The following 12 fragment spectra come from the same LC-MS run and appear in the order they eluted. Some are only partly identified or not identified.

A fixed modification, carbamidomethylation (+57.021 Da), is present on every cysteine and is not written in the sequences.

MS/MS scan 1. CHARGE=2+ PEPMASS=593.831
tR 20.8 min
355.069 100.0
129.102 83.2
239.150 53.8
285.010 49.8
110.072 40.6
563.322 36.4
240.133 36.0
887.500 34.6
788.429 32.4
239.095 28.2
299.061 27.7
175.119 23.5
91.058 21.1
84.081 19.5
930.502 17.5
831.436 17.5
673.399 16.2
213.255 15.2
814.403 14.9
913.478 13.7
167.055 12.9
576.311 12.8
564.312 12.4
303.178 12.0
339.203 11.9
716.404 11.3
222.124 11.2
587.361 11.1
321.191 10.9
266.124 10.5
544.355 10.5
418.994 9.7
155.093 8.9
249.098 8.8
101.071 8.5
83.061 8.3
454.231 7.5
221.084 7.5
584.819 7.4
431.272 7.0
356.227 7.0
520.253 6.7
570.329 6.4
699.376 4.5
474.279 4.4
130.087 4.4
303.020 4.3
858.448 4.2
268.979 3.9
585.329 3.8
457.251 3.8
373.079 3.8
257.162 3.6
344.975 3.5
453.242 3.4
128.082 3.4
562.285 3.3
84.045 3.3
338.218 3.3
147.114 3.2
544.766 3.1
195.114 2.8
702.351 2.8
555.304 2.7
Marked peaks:
175.12	y1 +R
303.18	y2 +Q
474.28	y3 +K[Carbamyl]
587.36	y4 +L
716.40	y5 +E
831.44	y6 +D
930.50	y7 +V
257.16	b2 +QK
356.23	b3 +V
457.25	y3-NH3
570.33	y4-NH3
699.38	y5-NH3
814.40	y6-NH3
913.48	y7-NH3
239.15	b2-H2O
240.13	b2-NH3
338.22	b3-H2O
339.20	b3-NH3
453.24	b4-H2O
454.23	b4-NH3
101.07	a1
584.82	precursor-H2O(2+)
84.05	Imm-E-H2O
84.08	Imm-K-NH3
Best hit: QKVDELK[Carbamyl]QR
Probability correct: 90%
Explained intensity: 31%; Backbone bonds with an ion: 7 of 8

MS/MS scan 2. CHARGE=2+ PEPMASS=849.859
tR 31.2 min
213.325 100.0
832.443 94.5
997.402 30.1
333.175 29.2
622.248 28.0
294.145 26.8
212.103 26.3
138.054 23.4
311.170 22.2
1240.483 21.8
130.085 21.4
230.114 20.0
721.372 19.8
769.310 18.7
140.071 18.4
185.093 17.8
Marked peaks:
333.18	y3 +GEK
622.25	y5 +CE
769.31	y6 +F
997.40	y8 +NN
1240.48	y10 +NE
230.11	b2 +QT
130.09	y1-NH3
212.10	b2-H2O
311.17	b3-H2O
Best hit: QTVENENNFCEGEK as its M+1 isotope
Probability correct: 90%
Explained intensity: 42%; Backbone bonds with an ion: 6 of 13

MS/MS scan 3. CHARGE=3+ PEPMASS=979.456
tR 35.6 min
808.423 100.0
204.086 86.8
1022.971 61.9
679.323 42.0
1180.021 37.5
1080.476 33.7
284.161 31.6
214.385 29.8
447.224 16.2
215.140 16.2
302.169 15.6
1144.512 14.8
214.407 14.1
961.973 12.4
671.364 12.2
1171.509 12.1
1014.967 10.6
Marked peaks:
671.36	y5
808.42	y6 +H
679.32	y10(2+)
1022.97	y17(2+)
1080.48	y18(2+) +N[Deamidated]
1144.51	y19(2+) +Q
1180.02	y20(2+) +A
215.14	b2 +TL
302.17	b3 +S
1171.51	y20-NH3(2+)
284.16	b3-H2O
447.22	b4-H2O
Best hit: TLSYIAQN[Deamidated]NKEGSGDYRDDHPVYHR
Probability correct: 80%
Alternative assignments: TLSYIAQNN[Deamidated]KEGSGDYRDDHPVYHR, probability 5%
Positional isomers that this scan does not fully resolve.

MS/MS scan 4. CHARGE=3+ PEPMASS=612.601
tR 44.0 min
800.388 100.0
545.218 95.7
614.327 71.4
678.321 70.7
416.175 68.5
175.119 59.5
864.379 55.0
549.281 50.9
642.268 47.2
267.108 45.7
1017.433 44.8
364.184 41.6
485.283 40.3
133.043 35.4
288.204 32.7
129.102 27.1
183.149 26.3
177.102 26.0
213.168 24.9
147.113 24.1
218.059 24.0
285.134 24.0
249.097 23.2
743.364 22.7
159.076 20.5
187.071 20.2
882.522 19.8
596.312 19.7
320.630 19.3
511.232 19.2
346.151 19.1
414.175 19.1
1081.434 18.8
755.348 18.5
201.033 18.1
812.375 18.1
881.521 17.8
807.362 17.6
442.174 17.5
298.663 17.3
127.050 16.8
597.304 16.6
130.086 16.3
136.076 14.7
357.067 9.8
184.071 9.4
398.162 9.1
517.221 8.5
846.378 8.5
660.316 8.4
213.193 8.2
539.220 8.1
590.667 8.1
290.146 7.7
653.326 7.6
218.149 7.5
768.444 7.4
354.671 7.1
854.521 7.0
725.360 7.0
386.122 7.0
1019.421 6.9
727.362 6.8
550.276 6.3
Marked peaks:
175.12	y1 +R
288.20	y2 +L
549.28	y4 +NM[Oxidation]
678.32	y5 +Q[Deamidated]
807.36	y6 +E
864.38	y7 +G
1081.43	y9 +GC
416.18	b3 +MFH
545.22	b4 +E
642.27	b5 +P
755.35	b6 +I
812.38	b7 +G
485.28	y4-CH4SO
614.33	y5-CH4SO
743.36	y6-CH4SO
800.39	y7-CH4SO
846.38	y7-H2O
1017.43	y9-CH4SO
398.16	b3-H2O
517.22	a4
727.36	a6
414.18	FHE internal
511.23	FHEP internal
133.04	Imm-C(cam)
Best hit: MFHEPIGCGEQ[Deamidated]NM[Oxidation]LR
Probability correct: 80%
Alternative assignments: MFHEPIGCGEQ[Deamidated]NM[Oxidation]IR, probability 15%
Mass alone cannot separate the I and L versions.

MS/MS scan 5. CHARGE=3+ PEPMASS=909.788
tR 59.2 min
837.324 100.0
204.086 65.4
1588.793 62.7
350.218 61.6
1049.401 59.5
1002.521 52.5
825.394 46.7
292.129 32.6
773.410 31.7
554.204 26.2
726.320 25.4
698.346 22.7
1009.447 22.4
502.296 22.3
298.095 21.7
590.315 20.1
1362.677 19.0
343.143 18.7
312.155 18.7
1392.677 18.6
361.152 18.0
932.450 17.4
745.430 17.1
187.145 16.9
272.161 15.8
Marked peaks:
502.30	y4
773.41	y7 +GDV
1002.52	y9 +TQ
1392.68	y12 +DQF
1588.79	y14 +PV
350.22	b3 +IVH
726.32	b6 +CES
1009.45	b8 +PW
312.16	PVD internal
Best hit: IVHCESPWKPVDQFTQGDVNQLK as its M+2 isotope
Probability correct: 90%
Explained intensity: 38%; Backbone bonds with an ion: 8 of 22

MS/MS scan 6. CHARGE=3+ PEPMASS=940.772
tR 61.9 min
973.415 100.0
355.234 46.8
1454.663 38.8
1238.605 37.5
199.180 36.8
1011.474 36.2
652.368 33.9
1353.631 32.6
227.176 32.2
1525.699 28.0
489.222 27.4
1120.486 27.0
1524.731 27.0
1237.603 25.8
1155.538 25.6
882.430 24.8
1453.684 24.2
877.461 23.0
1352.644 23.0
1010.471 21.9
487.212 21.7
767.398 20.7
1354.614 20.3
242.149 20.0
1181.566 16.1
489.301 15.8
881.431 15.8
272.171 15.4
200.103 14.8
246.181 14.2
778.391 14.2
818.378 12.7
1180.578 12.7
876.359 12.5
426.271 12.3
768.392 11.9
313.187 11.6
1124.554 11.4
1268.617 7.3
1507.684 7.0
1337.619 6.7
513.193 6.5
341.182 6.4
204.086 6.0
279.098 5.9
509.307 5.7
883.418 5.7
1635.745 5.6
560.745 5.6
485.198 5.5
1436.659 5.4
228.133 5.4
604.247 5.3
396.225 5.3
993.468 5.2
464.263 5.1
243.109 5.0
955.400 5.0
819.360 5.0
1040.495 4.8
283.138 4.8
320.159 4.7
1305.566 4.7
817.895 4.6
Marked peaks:
272.17	y2 +PR
489.22	y4 +GC
604.25	y5 +D
876.36	y8 +GSQ
973.42	y9 +P
487.21	y9(2+)
1120.49	y10 +F
560.75	y10(2+)
1305.57	y12 +GQ
1352.64	y25(2+)
228.13	b2 +NL
464.26	b4 +VH
778.39	b7 +NAE
877.46	b8 +V
1040.50	b9 +Y
1155.54	b10 +D
1268.62	b11 +L
955.40	y9-H2O
243.11	GGQ internal
485.20	PGSQD internal
Best hit: NLVHNAEVYDLSTGGQFPGSQDGCPR as its M+2 isotope
Probability correct: 99%
Explained intensity: 31%; Backbone bonds with an ion: 15 of 25

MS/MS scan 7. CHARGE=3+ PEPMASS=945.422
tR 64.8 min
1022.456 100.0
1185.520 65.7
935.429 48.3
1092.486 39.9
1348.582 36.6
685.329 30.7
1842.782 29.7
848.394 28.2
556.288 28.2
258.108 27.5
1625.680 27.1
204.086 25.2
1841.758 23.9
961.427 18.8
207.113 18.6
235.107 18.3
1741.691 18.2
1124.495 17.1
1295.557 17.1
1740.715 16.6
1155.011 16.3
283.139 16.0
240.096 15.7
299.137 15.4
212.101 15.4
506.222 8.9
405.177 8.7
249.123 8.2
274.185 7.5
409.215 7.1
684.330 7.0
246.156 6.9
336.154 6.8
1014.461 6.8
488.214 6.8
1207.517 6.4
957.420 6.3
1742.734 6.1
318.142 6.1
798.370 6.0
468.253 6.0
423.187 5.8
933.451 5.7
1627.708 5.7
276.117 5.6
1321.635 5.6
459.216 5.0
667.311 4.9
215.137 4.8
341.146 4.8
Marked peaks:
246.16	y2 +AR
409.22	y3 +Y
556.29	y4 +F
685.33	y5 +E
848.39	y6 +Y
935.43	y7 +S
1022.46	y8 +S
1185.52	y9 +Y
1348.58	y10 +Y
1625.68	y13 +GGY
1740.72	y14 +D
1841.76	y15 +T
1155.01	y20(2+)
276.12	b3 +TSS
423.19	b4 +F
258.11	b3-H2O
405.18	b4-H2O
506.22	b5-H2O
207.11	SF-CO internal
212.10	PN internal
235.11	SF internal
249.12	FT internal
283.14	PNA internal
318.14	SFT-H2O internal
336.15	SFT internal
468.25	PNAGK internal
Best hit: TSSFTPNAGKTDGGYYYSSYEFYAR as its M+2 isotope
Probability correct: 99%
Explained intensity: 67%; Backbone bonds with an ion: 15 of 24

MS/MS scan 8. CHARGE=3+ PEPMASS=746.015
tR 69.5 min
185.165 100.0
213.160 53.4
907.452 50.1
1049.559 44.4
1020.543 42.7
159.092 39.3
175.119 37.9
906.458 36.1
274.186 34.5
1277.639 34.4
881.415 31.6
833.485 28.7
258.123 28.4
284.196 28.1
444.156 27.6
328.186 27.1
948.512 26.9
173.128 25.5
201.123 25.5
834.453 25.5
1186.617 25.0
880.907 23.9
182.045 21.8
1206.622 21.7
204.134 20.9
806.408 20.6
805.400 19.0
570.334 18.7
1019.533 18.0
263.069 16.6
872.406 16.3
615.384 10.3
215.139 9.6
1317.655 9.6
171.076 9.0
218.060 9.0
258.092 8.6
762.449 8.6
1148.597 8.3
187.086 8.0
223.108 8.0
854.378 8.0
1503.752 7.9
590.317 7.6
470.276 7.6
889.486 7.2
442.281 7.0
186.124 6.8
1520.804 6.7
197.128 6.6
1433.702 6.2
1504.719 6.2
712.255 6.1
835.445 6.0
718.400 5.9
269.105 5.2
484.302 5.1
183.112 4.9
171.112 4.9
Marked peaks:
175.12	y1 +R
274.19	y2 +V
615.38	y5 +LVE
762.45	y6 +F
833.49	y7 +A
948.51	y8 +D
1049.56	y9 +T
1186.62	y10 +H
1317.66	y11 +M
880.91	y15(2+)
213.16	b2 +IV
328.19	b3 +D
185.17	a2
444.16	PCAD internal
712.26	PCADMH internal
881.42	y15(2+) iso1
Best hit: IVDM[Oxidation]PCADMHTDAFLVEVR as its M+1 isotope
Probability correct: 98%
Explained intensity: 42%; Backbone bonds with an ion: 12 of 18

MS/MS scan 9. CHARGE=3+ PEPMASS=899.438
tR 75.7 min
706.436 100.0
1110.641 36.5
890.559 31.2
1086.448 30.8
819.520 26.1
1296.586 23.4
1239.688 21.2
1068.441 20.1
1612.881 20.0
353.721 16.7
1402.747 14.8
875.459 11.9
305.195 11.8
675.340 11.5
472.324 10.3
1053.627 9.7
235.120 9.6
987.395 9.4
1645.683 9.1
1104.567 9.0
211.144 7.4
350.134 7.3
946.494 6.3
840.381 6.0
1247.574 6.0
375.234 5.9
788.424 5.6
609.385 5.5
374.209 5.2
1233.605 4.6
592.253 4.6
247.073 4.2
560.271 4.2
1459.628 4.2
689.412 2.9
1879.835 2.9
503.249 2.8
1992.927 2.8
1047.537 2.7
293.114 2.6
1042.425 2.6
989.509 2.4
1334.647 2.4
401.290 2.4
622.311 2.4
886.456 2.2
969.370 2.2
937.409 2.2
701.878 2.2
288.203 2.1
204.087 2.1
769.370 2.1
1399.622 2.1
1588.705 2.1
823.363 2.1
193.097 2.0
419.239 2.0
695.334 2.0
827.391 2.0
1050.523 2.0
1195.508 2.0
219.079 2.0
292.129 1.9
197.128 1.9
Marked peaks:
375.23	y3 +LSR
675.34	y6 +GQD
788.42	y7 +L
875.46	y8 +S
946.49	y9 +A
1047.54	y10 +T
1104.57	y11 +G
1233.61	y12 +E
1334.65	y13 +T
1247.57	b12
769.37	b8-H2O
193.10	a2
Best hit: GYLGHTSAVTMEITEGTASLGQDLSR as its M+2 isotope
Probability correct: 90%
Explained intensity: 12%; Backbone bonds with an ion: 10 of 25

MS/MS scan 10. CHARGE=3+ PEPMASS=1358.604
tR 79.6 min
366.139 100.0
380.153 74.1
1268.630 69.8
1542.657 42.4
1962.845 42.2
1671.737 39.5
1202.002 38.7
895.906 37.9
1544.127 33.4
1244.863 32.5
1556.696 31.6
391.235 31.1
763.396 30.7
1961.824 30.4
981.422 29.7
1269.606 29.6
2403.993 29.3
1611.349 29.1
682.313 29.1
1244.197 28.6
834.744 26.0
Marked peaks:
391.24	y3 +IMK
763.40	y5 +WW
1268.63	y9
1961.82	y15
981.42	y15(2+)
1202.00	y18(2+) +YYD
1542.66	y25(2+)
1244.20	y33(3+)
1556.70	b17
Best hit: VEIGGGSMSGIGSEASHIYYDGDENYDRGYEWWIMK as its M+2 isotope
Probability correct: 60%

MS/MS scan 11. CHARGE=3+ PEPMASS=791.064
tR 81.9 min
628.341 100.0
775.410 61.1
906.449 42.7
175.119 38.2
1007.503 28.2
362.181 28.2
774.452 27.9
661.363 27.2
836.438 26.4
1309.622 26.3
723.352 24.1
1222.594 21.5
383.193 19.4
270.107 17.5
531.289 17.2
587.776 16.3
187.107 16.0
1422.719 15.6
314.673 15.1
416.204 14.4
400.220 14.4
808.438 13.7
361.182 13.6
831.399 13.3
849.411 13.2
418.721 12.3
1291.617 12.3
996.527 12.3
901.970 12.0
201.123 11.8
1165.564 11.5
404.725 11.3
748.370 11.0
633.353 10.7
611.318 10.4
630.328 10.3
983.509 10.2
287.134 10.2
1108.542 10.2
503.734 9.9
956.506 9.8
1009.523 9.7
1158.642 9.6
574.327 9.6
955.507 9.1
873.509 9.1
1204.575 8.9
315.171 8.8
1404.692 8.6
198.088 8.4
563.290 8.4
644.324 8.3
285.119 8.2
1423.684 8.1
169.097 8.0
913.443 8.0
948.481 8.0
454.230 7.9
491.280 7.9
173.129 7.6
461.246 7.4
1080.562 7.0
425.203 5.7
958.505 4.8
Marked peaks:
175.12	y1 +R
361.18	y3 +AD
531.29	y5 +GI
628.34	y6 +P
314.67	y6(2+)
775.41	y7 +F
906.45	y8 +M
1007.50	y9 +T
630.33	b5
611.32	y6-NH3
400.22	SNVV internal
454.23	PGIAD internal
Best hit: KDLWSNVVMSGGSTMFPGIADR as its M+3 isotope
Probability correct: 85%
Explained intensity: 35%; Backbone bonds with an ion: 8 of 21

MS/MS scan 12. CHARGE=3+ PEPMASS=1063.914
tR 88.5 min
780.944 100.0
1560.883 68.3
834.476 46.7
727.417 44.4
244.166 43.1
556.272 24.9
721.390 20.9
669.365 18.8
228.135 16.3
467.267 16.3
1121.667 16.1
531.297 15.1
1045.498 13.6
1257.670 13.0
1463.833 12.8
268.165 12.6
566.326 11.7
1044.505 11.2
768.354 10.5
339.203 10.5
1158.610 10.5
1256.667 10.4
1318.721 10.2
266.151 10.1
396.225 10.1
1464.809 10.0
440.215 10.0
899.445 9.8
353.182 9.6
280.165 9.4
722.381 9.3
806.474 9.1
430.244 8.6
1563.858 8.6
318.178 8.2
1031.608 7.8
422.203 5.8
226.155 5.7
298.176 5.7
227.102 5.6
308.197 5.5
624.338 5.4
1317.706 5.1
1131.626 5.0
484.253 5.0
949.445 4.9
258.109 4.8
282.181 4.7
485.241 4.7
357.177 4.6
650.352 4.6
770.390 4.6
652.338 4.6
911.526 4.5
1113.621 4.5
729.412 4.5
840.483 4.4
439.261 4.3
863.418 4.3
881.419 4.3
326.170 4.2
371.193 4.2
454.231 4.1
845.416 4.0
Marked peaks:
244.17	y2 +PK
430.24	y3 +W
531.30	y4 +T
266.15	y4(2+)
727.42	y6 +PV
840.48	y7 +I
911.53	y8 +A
1121.67	y10 +PL
1463.83	y14
1560.88	y15 +P
780.94	y15(2+)
228.14	b2 +NL
357.18	b3 +E
485.24	b4 +Q
556.27	b5 +A
669.37	b6 +I
770.39	b7 +T
899.45	b8 +E
226.16	y2-H2O
652.34	b6-NH3
881.42	b8-H2O
1044.51	b9-H2O
1045.50	b9-NH3
258.11	EQ internal
268.17	PGL internal
280.17	SPL-H2O internal
282.18	PLA internal
298.18	SPL internal
339.20	PGLA internal
353.18	PPAS internal
371.19	LEQ internal
396.23	PGLAG internal
440.22	PPASS internal
484.25	PVTW internal
Best hit: NLEQAITEYPGLAGAVPPASSPLAIPVTWPK as its M+2 isotope
Probability correct: 99%
Explained intensity: 66%; Backbone bonds with an ion: 16 of 30

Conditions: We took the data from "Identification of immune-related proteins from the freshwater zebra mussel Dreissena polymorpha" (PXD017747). Source organism: Dreissena polymorpha. The protease here was trypsin. The spectra were recorded on Q Exactive HF.